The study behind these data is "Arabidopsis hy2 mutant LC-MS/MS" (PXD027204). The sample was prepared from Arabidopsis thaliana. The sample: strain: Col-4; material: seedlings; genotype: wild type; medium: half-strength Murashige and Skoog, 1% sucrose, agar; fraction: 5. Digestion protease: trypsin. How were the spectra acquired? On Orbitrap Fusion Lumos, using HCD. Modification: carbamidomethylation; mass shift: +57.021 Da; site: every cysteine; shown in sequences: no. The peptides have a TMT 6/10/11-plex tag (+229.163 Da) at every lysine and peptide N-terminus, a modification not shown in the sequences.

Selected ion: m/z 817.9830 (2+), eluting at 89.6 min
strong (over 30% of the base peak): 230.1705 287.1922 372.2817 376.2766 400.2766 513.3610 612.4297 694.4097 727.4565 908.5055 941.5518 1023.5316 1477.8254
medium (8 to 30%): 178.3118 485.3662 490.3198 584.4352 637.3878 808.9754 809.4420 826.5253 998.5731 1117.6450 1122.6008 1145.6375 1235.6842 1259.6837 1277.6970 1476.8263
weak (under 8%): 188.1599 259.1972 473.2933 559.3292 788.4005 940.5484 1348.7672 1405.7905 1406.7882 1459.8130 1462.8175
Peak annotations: 376.2766 y1 +K, 490.3198 y2 +N, 637.3878 y3 +F, 694.4097 y4 +G, 809.4420 y5 +D, 908.5055 y6 +V, 1023.5316 y7 +D, 1122.6008 y8 +V, 1235.6842 y9 +L, 1348.7672 y10 +L, 287.1922 b1 +G, 400.2766 b2 +L, 513.3610 b3 +L, 612.4297 b4 +V, 727.4565 b5 +D, 826.5253 b6 +V, 941.5518 b7 +D, 998.5731 b8 +G, 1145.6375 b9 +F, 1259.6837 b10 +N, 473.2933 y2-NH3, 259.1972 a1, 372.2817 a2, 485.3662 a3, 584.4352 a4, 1117.6450 a9, 808.9754 parent-H2O^2+, 230.1705 cleaved tag
Top hit: GLLVDVDGFNK
Estimated probability: 99%
Chemical formula: C69[13C]8H125N15[15N]2O21 | Mass error: +4.2 ppm | Measured neutral mass: 1633.951 Da | Stretches of unproven order: none